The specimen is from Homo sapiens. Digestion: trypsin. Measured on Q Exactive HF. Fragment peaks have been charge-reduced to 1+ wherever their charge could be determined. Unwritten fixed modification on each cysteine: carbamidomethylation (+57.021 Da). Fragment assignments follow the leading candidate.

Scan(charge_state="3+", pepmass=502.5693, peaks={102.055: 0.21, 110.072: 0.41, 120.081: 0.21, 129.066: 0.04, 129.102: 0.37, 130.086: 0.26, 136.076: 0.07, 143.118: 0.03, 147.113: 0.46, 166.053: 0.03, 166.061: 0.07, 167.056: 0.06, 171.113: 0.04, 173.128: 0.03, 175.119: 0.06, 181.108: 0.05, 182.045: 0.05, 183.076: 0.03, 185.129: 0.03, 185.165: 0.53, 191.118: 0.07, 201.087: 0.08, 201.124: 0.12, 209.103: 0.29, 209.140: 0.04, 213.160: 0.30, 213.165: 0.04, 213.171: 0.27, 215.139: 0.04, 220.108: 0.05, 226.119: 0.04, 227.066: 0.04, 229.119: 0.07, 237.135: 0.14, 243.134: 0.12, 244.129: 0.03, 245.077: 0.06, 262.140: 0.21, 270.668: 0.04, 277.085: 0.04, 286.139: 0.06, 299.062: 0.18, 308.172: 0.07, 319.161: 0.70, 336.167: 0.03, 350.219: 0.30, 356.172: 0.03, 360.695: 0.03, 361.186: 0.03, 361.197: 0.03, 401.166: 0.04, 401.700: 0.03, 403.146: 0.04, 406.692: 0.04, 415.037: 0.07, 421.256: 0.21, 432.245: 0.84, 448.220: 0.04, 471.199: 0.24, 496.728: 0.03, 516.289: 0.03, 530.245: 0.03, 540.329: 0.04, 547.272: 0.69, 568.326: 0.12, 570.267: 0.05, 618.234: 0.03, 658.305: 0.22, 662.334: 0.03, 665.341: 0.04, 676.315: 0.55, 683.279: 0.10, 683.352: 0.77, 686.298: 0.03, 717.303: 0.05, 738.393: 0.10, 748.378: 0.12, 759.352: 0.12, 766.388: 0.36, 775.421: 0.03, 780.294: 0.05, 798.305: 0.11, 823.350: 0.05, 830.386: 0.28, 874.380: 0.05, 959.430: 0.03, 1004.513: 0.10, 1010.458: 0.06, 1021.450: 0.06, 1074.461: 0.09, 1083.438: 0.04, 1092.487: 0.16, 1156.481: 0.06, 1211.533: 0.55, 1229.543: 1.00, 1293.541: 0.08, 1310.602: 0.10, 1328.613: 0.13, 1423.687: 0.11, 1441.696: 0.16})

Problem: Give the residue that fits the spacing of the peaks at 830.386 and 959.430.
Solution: For a gap of 129.044, the match is glutamate (E), with residue mass 129.043.

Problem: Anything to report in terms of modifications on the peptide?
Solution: Yes, report oxidation on M7.

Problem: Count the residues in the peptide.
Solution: Length: 13 residues.

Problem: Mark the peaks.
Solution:
y1 147.113
y2 262.140
y3 319.161
y4 432.245
y5 547.272
y6 676.315
y7 823.350
y10 1156.481
y11 1293.541
b2 213.160
b3 350.219
b4 421.256
b5 568.326
b6 683.352
b7 830.386
b8 959.430
b9 1074.461
y1-H2O 129.102
y1-NH3 130.086
y2-H2O 244.129
y5-NH3 530.245
y6-H2O 658.305
y7-CH4SO 759.352
y8-CH4SO 874.380
y9-CH4SO 1021.450
y10-CH4SO 1092.487
y11-CH4SO 1229.543
y12-CH4SO 1328.613
b6-H2O 665.341
b7-CH4SO 766.388
b7-H2O^2+ 406.692
b9-CH4SO 1010.458
a2 185.165
a5 540.329
int(LG-CO) 143.118
int(LG) 171.113
int(HA-CO) 181.108
int(DL-CO) 201.124
int(HA) 209.103
int(VH-CO) 209.140
int(ED-H2O) 227.066
int(DL) 229.119
int(VH) 237.135
int(ED) 245.077
int(M[Oxidation]E) 277.085
int(DLG) 286.139
int(VHA) 308.172
int(HAF) 356.172
int(DLGD) 401.166
int(HAFD) 471.199
Imm-E 102.055
Imm-H 110.072
Imm-F 120.081

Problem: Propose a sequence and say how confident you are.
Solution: IVHAFDM[Oxidation]EDLGDK (0.99)

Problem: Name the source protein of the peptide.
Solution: CDGSH iron-sulfur domain-containing protein 1 (CISD1, Q9NZ45), residues 56 to 68.